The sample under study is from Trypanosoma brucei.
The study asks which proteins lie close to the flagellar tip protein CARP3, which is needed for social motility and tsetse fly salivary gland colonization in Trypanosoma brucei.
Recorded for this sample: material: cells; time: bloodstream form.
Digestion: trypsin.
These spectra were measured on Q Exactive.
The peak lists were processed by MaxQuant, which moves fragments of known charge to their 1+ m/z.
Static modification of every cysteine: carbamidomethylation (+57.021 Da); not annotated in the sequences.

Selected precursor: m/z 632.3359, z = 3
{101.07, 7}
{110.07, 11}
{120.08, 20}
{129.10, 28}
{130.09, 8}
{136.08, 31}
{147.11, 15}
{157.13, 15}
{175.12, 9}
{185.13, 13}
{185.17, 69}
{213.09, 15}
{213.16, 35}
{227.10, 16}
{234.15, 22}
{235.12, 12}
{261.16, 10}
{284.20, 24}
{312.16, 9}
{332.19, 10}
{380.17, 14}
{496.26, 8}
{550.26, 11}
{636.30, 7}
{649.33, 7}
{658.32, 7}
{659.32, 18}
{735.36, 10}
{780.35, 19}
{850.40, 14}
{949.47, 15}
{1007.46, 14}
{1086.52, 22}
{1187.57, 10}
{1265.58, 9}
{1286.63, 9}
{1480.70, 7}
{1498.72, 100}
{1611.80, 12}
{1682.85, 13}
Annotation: 110.07: Imm-H, 129.10: y1-H2O, 130.09: y1-NH3, 147.11: y1, 157.13: internal IA-CO, 185.13: internal IA, 185.17: a2, 213.09: internal PD, 213.16: b2, 234.15: y2, 284.20: b3, 312.16: internal PDV, 550.26: internal PDVTH, 636.30: y5, 649.33: internal PDVTHV, 735.36: y6, 850.40: y7, 949.47: y8, 1086.52: y9, 1187.57: y10, 1286.63: y11, 1480.70: y13-H2O, 1498.72: y13, 1611.80: y14, 1682.85: y15
Best hit: VIALPDVTHVDVTWDSK
How sure: 0.99
Modifications: none
Molecular formula: C86H135N21O27
Calculated monoisotopic mass: 1893.9836 Da
Precursor error: +1.2 ppm
Intensity explained: 71%
Backbone bonds with an ion: 12 of 16
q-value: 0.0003
Protein match: Protein phosphatase 2C, putative (Tb11.03.0390, Q387H4)
Location: 198-214
Organism: Trypanosoma brucei
Residues the ladder does not order: V1-I2, P5-D6, T13-D15